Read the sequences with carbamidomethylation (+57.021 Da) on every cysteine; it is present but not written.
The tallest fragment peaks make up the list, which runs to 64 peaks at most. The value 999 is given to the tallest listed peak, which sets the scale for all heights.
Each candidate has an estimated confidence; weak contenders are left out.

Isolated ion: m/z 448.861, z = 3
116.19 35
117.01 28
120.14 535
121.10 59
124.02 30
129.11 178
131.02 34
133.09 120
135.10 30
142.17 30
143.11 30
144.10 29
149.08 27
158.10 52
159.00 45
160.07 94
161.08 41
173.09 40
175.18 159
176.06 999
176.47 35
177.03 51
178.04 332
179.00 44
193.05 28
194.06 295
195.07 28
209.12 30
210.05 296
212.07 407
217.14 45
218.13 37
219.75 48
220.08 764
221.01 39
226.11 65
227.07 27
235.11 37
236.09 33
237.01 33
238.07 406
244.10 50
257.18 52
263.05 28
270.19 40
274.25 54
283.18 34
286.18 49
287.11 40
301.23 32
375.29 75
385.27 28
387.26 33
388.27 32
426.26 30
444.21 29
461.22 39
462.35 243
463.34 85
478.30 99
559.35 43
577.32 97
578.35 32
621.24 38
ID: DKGCCFDSTVR
Reliability: confident, 99%
Modified residues: only the fixed ones
Monoisotopic mass: 1343.5598 Da
Share of listed intensity explained: 21%
Bonds covered: 9 of 10
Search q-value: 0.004
Measured neutral mass: 1343.561 Da
Peak annotations:
* 120.14 = imm F
* 175.18 = y1
* 244.10 = b2
* 274.25 = y2
* 283.18 = b3-H2O
* 301.23 = b3
* 375.29 = y3
* 461.22 = b4
* 462.35 = y4
* 463.34 = y4 13C
* 577.32 = y5
* 578.35 = y5 13C
* 621.24 = b5

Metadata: Digested with trypsin. Fragmented using HCD. Fragments were measured at unit resolution, so match them within 0.5 m/z.